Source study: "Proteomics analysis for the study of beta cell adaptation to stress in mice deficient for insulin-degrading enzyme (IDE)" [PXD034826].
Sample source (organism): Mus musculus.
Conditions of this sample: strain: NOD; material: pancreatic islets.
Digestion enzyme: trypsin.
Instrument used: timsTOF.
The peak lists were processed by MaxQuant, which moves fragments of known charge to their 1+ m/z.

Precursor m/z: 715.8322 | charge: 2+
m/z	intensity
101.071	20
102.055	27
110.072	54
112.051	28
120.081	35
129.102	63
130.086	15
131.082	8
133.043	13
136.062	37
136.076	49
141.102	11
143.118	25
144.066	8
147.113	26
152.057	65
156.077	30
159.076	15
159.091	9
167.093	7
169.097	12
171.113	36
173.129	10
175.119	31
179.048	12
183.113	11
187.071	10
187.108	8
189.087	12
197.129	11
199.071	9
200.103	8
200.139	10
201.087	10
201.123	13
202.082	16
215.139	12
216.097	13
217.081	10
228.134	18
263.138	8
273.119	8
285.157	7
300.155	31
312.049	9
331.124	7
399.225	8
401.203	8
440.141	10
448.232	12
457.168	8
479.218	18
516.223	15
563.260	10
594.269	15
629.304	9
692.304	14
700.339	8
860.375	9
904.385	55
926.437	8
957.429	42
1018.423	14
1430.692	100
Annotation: 175.119: y1 +R | 448.232: y3 +C(+57.02)I | 563.260: y4 +N(+0.98) | 692.304: y5 +E | 904.385: y7 +PD | 1018.423: y8 +N | 171.113: b2 +VA | 300.155: b3 +E | 143.118: a2 | 102.055: imm E | 133.043: imm C(cam)
Sequence: VAELNPDEN(+0.98)C(+57.02)IR
Certainty: near certain
Could also be: -
Elemental formula: C58H95N17O23S
Calculated monoisotopic mass: 1429.6507 Da
Precursor mass error: -0.6 ppm
Matched intensity: 22%
From protein: Sulfide:quinone oxidoreductase, mitochondrial (Sqor, Q9R112)
Taxon: Mus musculus
Observed mass: 1429.650 Da